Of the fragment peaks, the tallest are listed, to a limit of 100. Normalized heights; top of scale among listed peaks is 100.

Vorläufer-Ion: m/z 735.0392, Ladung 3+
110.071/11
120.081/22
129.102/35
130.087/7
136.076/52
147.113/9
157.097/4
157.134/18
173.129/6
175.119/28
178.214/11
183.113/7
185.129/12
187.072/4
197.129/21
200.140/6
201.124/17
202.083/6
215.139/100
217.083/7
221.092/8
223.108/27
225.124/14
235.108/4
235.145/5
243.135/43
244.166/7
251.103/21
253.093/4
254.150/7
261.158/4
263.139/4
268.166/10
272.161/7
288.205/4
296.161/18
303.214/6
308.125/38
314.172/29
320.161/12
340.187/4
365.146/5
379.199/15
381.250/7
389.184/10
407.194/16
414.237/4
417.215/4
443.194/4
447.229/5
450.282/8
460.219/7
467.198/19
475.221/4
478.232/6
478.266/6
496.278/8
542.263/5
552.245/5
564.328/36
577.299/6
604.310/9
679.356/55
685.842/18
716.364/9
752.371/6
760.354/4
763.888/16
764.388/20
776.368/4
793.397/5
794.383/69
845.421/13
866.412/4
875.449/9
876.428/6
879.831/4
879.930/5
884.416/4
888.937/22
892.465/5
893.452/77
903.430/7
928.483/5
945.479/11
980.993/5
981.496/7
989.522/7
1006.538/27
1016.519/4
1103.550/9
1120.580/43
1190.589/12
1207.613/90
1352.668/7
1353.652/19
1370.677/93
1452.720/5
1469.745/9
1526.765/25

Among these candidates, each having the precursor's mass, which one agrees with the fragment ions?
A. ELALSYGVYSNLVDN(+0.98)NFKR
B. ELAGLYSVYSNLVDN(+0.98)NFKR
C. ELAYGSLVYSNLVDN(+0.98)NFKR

Answer A: ELALSYGVYSNLVDN(+0.98)NFKR. Matches (b and y ions) = 23 for A, 20 for B and 20 for C.

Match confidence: very likely
Marked peaks:
- a2, 215.139
- y11, 1370.677
- y10, 1207.613
- y7, 893.452
- y6, 794.383
- y5, 679.356
- imm(Y), 136.076
- y9, 1120.580
- b2, 243.135
- int SYG, 308.125
- y4, 564.328
- int GV-CO, 129.102
- b3, 314.172
- y1, 175.119
- y8, 1006.538
- int SY-CO, 223.108
- y13, 1526.765
- imm(F), 120.081
- y15^2, 888.937
- int SY, 251.103
- y13^2 M+1, 764.388
- y11-NH3, 1353.652
- int LA-CO, 157.134
- b3-H2O, 296.161
- y11^2, 685.842
- int LS, 201.124
- int SYGV, 407.194
- y13^2, 763.888
- b2-H2O, 225.124
- y14^2, 845.421
- int YGV, 320.161
- y10-NH3, 1190.589
- int LA, 185.129
- y16^2, 945.479
- y6-NH3^2, 389.184
- y12, 1469.745
- b7-H2O, 716.364
- y10^2, 604.310
- y9-NH3, 1103.550
- y7-H2O, 875.449
- b5-H2O, 496.278
- y3, 450.282
- int YG, 221.092
- y11-H2O, 1352.668
- y17^2 M+1, 981.496
- int LS-H2O, 183.113
- int ALS-H2O, 254.150
- int ALS, 272.161
- y2, 303.214
- int SN, 202.083
- int LS-CO, 173.129
- y7-NH3, 876.428
- int YSNL, 478.232
- int VY-CO, 235.145
- int YSN, 365.146
- y12-NH3, 1452.720
- y7^2, 447.229
- y17^2, 980.993
- y15-H2O^2, 879.930
- y6-H2O, 776.368
- int VY, 263.139
- int SNLV, 414.237
- int GV, 157.097